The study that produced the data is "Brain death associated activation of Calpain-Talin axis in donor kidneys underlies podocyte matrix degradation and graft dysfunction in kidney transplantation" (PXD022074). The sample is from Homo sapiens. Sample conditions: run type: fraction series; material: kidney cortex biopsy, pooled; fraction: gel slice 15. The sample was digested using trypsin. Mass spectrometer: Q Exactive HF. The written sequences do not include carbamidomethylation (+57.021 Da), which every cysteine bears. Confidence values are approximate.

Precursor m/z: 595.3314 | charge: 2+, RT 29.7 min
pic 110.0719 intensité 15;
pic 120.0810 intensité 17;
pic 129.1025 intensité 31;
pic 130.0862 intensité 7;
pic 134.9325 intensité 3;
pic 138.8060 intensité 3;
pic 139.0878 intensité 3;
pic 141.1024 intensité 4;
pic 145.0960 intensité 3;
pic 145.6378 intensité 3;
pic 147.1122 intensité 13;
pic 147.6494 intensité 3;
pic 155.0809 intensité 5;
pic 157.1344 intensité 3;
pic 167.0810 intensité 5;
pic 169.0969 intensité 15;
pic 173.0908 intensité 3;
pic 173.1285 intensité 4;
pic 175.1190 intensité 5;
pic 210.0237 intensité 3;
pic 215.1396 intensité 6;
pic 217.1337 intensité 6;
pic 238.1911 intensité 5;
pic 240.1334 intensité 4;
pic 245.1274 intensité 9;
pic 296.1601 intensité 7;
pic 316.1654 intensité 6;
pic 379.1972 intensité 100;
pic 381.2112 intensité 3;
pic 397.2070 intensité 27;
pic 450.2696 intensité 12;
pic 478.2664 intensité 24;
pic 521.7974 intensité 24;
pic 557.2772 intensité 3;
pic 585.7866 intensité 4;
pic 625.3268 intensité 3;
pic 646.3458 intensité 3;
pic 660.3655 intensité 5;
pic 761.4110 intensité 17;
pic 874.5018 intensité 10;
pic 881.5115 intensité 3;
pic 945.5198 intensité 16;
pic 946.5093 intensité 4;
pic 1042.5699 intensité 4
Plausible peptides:
1. FPALTQEQKK, confident
Theoretical neutral mass: 1188.6503 Da
Error: -1.7 ppm
Explained intensity: 37%
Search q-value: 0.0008
From protein: Fructose-bisphosphate aldolase B (ALDOB, P05062)
Assigned peaks:
y1-H2O: 129.1025
y9^2+: 521.7974
Imm-F: 120.0810
y6: 761.4110
y8: 945.5198
y1: 147.1122
y7: 874.5018
b2: 245.1274
y1-NH3: 130.0862
a2: 217.1337
b3: 316.1654
y5: 660.3655
y9: 1042.5699
y6^2+: 381.2112